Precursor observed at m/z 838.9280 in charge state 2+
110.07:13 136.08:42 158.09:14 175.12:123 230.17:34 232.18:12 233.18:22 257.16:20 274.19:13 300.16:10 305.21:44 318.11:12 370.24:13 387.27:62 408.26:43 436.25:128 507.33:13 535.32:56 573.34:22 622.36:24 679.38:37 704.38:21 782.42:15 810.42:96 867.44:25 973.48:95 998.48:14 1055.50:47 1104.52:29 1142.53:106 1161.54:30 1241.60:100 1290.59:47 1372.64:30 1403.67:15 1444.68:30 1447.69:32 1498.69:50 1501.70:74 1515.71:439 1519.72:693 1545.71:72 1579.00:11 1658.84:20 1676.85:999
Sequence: [+304.2071]-MVSGMYMGELVR (prob. 0.99)
PTMs: a TMTpro tag on the N-terminus; Calculated monoisotopic mass: 1675.8420 Da; Error: -0.4 ppm; Share of listed intensity explained: 60%; Bonds covered: 11 of 11; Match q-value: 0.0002; Taxon: Rattus norvegicus
Identified fragments: [(136.08, "imm. Y"), (158.09, "y1-NH3"), (175.12, "y1"), (257.16, "y2-NH3"), (274.19, "y2"), (300.16, "internal-GEL"), (305.21, "intact tag"), (318.11, "internal-MGE"), (370.24, "y3-NH3"), (387.27, "y3"), (408.26, "a1"), (436.25, "b1"), (507.33, "a2"), (535.32, "b2"), (573.34, "y5"), (622.36, "b3"), (679.38, "b4"), (704.38, "y6"), (782.42, "a5"), (810.42, "b5"), (867.44, "y7"), (973.48, "b6"), (998.48, "y8"), (1055.50, "y9"), (1104.52, "b7"), (1142.53, "y10"), (1161.54, "b8"), (1241.60, "y11"), (1290.59, "b9"), (1403.67, "b10"), (1676.85, "precursor")]

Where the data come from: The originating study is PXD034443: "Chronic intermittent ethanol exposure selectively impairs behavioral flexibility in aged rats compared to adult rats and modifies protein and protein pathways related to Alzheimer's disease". The biological material was derived from Rattus norvegicus. Experimental condition: material: hippocampus; time: aged (70 weeks old at start); tmt mix: ethanol gavage and water gavage rats; fraction: 10. The proteins had been digested by trypsin. Spectrometer: Q Exactive HF.